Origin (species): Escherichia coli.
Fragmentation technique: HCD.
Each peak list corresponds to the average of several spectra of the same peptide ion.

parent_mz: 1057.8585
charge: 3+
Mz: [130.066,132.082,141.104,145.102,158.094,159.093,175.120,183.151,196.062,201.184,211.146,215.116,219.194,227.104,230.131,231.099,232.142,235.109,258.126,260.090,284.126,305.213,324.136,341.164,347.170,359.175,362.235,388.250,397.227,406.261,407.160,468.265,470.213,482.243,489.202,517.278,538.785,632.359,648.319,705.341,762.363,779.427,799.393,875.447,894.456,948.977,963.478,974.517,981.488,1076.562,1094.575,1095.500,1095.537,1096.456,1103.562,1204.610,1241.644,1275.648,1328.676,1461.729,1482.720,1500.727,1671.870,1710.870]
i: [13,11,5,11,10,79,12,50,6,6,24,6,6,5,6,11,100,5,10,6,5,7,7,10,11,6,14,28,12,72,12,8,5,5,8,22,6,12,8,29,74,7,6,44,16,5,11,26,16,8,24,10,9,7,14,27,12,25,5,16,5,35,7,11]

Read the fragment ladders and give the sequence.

The precursor ion at m/z 1057.8585 carries charge 3+, so its neutral mass is 3170.554 Da.

The y ladder begins at 19.018 (water plus a proton) and is read from the C-terminus:
y1 175.120: +156.102 = R
y2 232.142: +57.022 = G
y3 347.170: +115.028 = D
y5 517.278: +170.108 = tentatively A + V, or G + L/I, order unknown
y6 648.319: +131.041 = M
y7 705.341: +57.022 = G
y8 762.363: +57.022 = G
y9 875.447: +113.084 = L/I
y10 974.517: +99.070 = V
y11 1103.562: +129.045 = E
y12 1204.610: +101.048 = T
y13 1275.648: +71.038 = A
y14 1461.729: +186.081 = W
y16 1671.870: +210.141 = tentatively L/I + P, order unknown
Intact peptide (MH+) less the final y ion: 1499.69 = a gap, not read here

b ladder, read from the N-terminal end, beginning with a proton (1.007):
b1 406.261: +405.254 = T with the terminal +304.21
b3 632.359: +226.098 = tentatively E + P, order unknown
b4 779.427: +147.068 = F
b5 894.456: +115.029 = D
b6 981.488: +87.032 = S
b7 1094.575: +113.087 = L/I
b8 1241.644: +147.069 = F
b9 1328.676: +87.032 = S
b11 1500.727: +172.051 = tentatively D + G, order unknown
b13 1710.870: +210.143 = tentatively L/I + P, order unknown

Together the steps give (itraq8)-T{226.098}FDSLFS{172.051}{210.143}WATEVLGGM{170.108}DGR, with each open stretch written as its mass. L stands for leucine or isoleucine, which have the same mass.

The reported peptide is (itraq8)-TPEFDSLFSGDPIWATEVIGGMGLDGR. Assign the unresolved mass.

226.098 = PE (calculated 226.095)
172.051 = GD (calculated 172.048)
210.143 = PI (calculated 210.137)
170.108 = GL (calculated 170.106)
Total: 3170.554 Da calculated, 3170.554 Da from the precursor.

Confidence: 99%
Fragment ions: [(158.094, "y1-NH3"), (159.093, "Imm-W"), (175.120, "y1"), (183.151, "internal PI-CO"), (211.146, "internal PI"), (215.116, "y2-NH3"), (227.104, "internal PE"), (230.131, "internal WA-CO"), (231.099, "internal TE"), (232.142, "y2"), (235.109, "internal FS"), (258.126, "internal WA"), (260.090, "internal SGD"), (305.213, "cleaved tag"), (341.164, "internal WAT-H2O"), (347.170, "y3"), (359.175, "internal WAT"), (397.227, "internal PIW"), (406.261, "b1"), (407.160, "internal FSGD"), (468.265, "internal PIWA"), (489.202, "internal PEFD"), (517.278, "y5"), (632.359, "b3"), (648.319, "y6"), (705.341, "y7"), (762.363, "y8"), (779.427, "b4"), (875.447, "y9"), (894.456, "b5"), (963.478, "b6-H2O"), (974.517, "y10"), (981.488, "b6"), (1076.562, "b7-H2O"), (1094.575, "b7"), (1103.562, "y11"), (1204.610, "y12"), (1241.644, "b8"), (1275.648, "y13"), (1328.676, "b9"), (1461.729, "y14"), (1482.720, "b11-H2O"), (1500.727, "b11"), (1671.870, "y16"), (1710.870, "b13")]